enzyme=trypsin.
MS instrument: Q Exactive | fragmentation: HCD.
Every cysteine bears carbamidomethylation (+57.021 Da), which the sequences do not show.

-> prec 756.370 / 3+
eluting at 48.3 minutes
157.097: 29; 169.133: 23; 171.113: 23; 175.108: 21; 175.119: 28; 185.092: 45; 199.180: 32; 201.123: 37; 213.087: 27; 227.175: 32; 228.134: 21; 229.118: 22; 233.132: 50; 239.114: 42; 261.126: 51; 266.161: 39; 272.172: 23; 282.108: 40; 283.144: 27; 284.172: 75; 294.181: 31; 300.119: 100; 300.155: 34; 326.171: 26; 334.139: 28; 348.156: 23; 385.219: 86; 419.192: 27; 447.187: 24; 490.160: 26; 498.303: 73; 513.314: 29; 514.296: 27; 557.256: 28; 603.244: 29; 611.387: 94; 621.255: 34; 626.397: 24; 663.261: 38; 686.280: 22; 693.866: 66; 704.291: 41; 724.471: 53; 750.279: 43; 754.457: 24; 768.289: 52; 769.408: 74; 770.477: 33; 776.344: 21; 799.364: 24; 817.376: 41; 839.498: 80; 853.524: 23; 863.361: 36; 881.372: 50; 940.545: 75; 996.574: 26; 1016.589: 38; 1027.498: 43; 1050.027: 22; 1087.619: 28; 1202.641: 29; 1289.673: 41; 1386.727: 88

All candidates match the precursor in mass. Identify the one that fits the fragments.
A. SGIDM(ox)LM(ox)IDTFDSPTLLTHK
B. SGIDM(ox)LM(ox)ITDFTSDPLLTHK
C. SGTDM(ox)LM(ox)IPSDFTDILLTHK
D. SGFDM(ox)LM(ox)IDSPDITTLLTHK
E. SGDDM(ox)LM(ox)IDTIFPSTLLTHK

Answer: C
The number of matched b and y ions is 4 for A, 4 for B, 15 for C, 4 for D and 4 for E.

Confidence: 99%
Assignments: {"y2": 284.172, "y3": 385.219, "y4": 498.303, "y5": 611.387, "y6": 724.471, "y7": 839.498, "y8": 940.545, "y9": 1087.619, "y10": 1202.641, "y11": 1289.673, "y12": 1386.727, "y12++": 693.866, "b6": 621.255, "b7": 768.289, "b8": 881.372, "y2-H2O": 266.161, "b5-H2O": 490.160, "b6-CH4SO": 557.256, "b6-H2O": 603.244, "b7-CH4SO": 704.291, "b7-H2O": 750.279, "b8-CH4SO": 817.376, "b8-H2O": 863.361, "internal PS-CO": 157.097, "internal PS": 185.092, "internal IL-CO": 199.180, "internal DI-CO": 201.123, "internal IL": 227.175, "internal DI": 229.118, "internal M(ox)L-CO": 233.132, "internal TH": 239.114, "internal M(ox)L": 261.126, "internal PSD-H2O": 282.108, "internal PSD": 300.119, "internal PSDF": 447.187, "internal PSDFTD": 663.261}